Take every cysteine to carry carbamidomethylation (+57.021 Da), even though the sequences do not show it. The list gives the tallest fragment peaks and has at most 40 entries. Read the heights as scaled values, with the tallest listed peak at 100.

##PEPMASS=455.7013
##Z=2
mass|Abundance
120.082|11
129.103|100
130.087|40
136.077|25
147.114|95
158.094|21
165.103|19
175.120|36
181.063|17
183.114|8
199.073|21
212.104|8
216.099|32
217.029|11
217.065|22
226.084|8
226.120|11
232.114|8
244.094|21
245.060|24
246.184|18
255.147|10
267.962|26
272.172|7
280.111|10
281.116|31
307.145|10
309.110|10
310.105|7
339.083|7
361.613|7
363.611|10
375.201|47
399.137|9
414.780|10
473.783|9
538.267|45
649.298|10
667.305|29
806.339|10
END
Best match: NEEYGGNK
Probability correct: 0.99
Modifications: none; Elemental formula: C37H55N11O16; Theoretical neutral mass: 909.3828 Da; Mass error: +5.7 ppm; Protein: Tyrosine--tRNA ligase 1, cytoplasmic (At2g33840, Q8S9J2); Precursor neutral mass: 909.388 Da; Order taken from the database: N1-E2, G5-N7
Identified fragments:
y_1-H2O+	129.103
y_1+	147.114
y_4+	375.201
y_5+	538.267
y_1-NH3+	130.087
a_2+	216.099
y_6+	667.305
Imm-Y	136.077
b_2+	244.094
y_6-H2O+	649.298
b_2-H2O+	226.084

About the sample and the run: In terms of species, the sample is from Arabidopsis thaliana. Soluble protein extracts from 6-day-old seedlings grown on plates with or without the plastid translation inhibitor lincomycin were analysed by DDA proteomics to find chloroplast transit peptide fragments. Wild type and gun1 mutants were compared; the runs here are wild type (Col-0) only. Sample conditions: strain: Col-0; genotype: wild type; material: seedlings (cotyledons); treatment: lincomycin; time: 6 days after sowing; extract: soluble protein fraction. Proteolysis was carried out with trypsin. What were the spectra measured on? Q Exactive.